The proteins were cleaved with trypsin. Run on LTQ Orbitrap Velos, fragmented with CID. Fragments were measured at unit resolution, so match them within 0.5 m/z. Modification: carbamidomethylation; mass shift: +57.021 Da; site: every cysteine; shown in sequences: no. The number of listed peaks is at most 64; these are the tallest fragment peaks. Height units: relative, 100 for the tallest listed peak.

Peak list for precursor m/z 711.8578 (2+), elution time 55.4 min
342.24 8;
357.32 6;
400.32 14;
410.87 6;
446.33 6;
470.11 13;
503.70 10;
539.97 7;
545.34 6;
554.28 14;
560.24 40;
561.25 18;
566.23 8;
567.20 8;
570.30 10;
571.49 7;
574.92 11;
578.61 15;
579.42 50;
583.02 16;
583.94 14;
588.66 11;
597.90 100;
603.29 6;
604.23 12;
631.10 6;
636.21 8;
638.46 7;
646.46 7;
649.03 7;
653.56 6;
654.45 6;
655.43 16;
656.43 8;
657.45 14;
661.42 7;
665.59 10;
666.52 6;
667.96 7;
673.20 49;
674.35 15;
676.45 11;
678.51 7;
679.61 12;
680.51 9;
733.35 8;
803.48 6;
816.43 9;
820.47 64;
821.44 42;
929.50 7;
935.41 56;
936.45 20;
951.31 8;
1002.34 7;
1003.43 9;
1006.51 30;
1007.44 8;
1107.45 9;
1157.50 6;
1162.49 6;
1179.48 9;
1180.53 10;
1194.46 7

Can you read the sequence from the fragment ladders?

From precursor m/z 711.8578 and charge 2+, the neutral mass comes to 1421.701 Da.

y ladder, starting at 19.018 for water plus a proton, read from the C-terminus:
y? 400.32: +381.30 = a stretch that the mass alone does not identify
y? 560.24: +159.92 = C(+57.02)
y? 673.20: +112.96 = L/I
y? 820.47: +147.27 = F
y? 935.41: +114.94 = D
y? 1006.51: +71.10 = A
y? 1107.45: +100.94 = T
y? 1194.46: +87.01 = S
How far from the last y ion to MH+? 228.25 = a gap (could be D + L/I, or E + V, or M + P, or N + N, in either order)

The b series goes from the N-terminus, and its starting value is a proton (1.007):
b? 603.29: +602.28 = a stretch that the mass alone does not identify
b? 1179.48: +576.19 = a stretch that the mass alone does not identify
Gap between the last b ion and the whole peptide (MH+, less water): 225.22 = a gap (could be K/Q + P, in either order)

Across the two ladders, b 1179.48 to the complement of y 400.32: 156.08 = R

Putting the steps together: [228.25]STADFLCR[225.22]. This is not a full sequence. I and L are not distinguished.

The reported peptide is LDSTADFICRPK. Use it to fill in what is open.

- LD: calculated 228.111, observed 228.25
- PK: calculated 225.148, observed 225.22
The peptide's calculated mass is 1421.697 Da.

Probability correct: 99%
Assignments: y3 400.32, y6^2 410.87, b5-18 470.11, y8^2 503.70, y9^2 554.28, y4 560.24, y4 iso1 561.25, y10^2 597.90, b6 603.29, y11^2 or y5-18 655.43, y5 673.20, y5 iso1 674.35, y6-17 803.48, y6 820.47, y6 iso1 821.44, y7 935.41, y7 iso1 936.45, y8 1006.51, y8 iso1 1007.44, y9 1107.45, b10-17 1162.49, b10 1179.48, y10 1194.46